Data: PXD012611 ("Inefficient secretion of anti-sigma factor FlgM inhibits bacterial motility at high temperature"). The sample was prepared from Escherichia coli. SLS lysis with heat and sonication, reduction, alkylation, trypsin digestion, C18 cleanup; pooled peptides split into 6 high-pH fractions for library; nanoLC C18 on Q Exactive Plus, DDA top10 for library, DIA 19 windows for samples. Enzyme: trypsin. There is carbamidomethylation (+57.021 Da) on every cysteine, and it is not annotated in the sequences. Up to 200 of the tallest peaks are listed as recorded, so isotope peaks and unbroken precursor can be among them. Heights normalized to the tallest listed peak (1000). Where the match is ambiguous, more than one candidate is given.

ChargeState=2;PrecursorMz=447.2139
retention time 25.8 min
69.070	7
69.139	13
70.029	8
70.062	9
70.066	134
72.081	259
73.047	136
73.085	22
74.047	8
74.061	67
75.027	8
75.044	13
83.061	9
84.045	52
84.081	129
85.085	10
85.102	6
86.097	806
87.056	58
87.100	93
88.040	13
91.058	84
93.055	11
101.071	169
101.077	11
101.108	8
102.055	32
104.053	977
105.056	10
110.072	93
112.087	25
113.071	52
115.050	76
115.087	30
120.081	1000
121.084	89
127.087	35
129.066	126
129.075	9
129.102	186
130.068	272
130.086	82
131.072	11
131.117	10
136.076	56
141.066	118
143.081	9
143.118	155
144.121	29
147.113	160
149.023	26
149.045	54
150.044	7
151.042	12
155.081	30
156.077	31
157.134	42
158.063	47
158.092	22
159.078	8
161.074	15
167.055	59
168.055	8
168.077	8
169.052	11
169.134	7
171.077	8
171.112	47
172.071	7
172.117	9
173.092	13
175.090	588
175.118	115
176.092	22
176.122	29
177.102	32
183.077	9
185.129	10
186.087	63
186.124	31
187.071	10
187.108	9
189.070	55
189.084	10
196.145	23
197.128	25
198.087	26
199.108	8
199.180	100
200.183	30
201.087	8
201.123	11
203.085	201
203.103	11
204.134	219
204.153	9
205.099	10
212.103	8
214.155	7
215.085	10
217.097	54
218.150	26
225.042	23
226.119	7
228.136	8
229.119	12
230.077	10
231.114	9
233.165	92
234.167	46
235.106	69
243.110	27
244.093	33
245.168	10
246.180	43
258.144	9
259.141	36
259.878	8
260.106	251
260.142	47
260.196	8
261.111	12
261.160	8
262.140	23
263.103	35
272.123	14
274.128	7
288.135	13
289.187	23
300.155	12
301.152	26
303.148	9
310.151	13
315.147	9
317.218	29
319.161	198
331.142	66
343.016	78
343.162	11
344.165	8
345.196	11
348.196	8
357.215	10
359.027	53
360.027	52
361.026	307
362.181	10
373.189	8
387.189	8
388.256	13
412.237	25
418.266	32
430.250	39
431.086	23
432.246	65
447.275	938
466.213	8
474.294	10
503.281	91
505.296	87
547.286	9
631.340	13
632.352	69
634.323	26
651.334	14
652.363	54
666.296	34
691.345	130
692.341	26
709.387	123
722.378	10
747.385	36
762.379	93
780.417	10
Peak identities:
- imm. K-NH3, 84.081
- imm. K-NH3 iso1, 85.085
- imm. L/I, 86.097
- imm. L/I iso1, 87.100
- imm. D, 88.040
- imm. K, 101.108
- imm. M, 104.053
- imm. M iso1, 105.056
- y1-H2O, 129.102
- y1-NH3, 130.086
- y1, 147.113
- a2, 175.090
- a2 iso1, 176.092
- y2-H2O, 186.124
- y2-NH3, 187.108
- b2, 203.085
- y2, 204.134
- b3, 260.106
- b3 iso1, 261.111
- int AID, 300.155
- y3-H2O, 301.152
- y3, 319.161
- int AGMA, 331.142
- int GMAI, 373.189
- y4, 432.246
- y5, 503.281
- y6, 634.323
- y7, 691.345
- y8, 762.379
Peptide candidates:
- MAGMAIDGK: confident, 99%
Calculated mass: 892.4147 Da
Protein match: NADH-quinone oxidoreductase subunit I (nuoI, P0AFD8)
Stretches of unproven order: none
Probable co-eluting peptide: GGAGFSTGLK (2+, m/z 447.74): b2 115.050, b3 186.087, b4 243.110, y2 260.196, y3 317.218, y4 418.266, y5 505.296, y6 652.363, y7 709.387